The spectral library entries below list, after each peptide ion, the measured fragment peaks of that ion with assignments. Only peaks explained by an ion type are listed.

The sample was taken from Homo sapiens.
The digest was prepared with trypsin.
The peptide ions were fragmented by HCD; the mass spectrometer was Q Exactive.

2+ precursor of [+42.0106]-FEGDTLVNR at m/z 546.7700
102.06 / 7 immonium E
120.08 / 41 immonium F
158.09 / 2 y1-NH3
162.09 / 100 a1
175.12 / 22 y1
197.13 / 4 internal-TL-H2O
215.14 / 5 internal-TL
272.14 / 6 y2-NH3
274.10 / 4 internal-GDT
289.16 / 6 y2
291.13 / 34 a2
301.12 / 4 b2-H2O
319.13 / 10 b2
371.20 / 5 y3-NH3
376.15 / 2 b3
387.19 / 2 internal-GDTL
388.23 / 12 y3
501.31 / 7 y4
602.36 / 38 y5
717.39 / 10 y6
774.41 / 68 y7
885.44 / 6 y8-H2O
903.45 / 19 y8
Match probability: 85%

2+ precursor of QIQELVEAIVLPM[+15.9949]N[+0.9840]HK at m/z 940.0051
101.07 / 23 a1
110.07 / 14 immonium H
214.15 / 36 a2
224.14 / 9 b2-H2O
242.15 / 25 b2
258.11 / 40 internal-QE
266.16 / 30 y2-H2O
284.17 / 71 y2
352.20 / 13 b3-H2O
353.18 / 39 b3-NH3
370.21 / 25 b3
371.19 / 32 internal-IQE
399.20 / 11 y3
481.24 / 11 b4-H2O
482.22 / 61 b4-NH3
499.25 / 26 b4
579.29 / 27 y5-CH4SO
595.31 / 42 b5-NH3
612.34 / 12 b5
643.29 / 100 y5
694.38 / 11 b6-NH3
756.37 / 12 y6
855.43 / 24 y7
1105.61 / 9 b10-H2O
Match probability: 95%
Could also be: QIQELVEAIVLP[+15.9949]MN[+0.9840]HK - 5%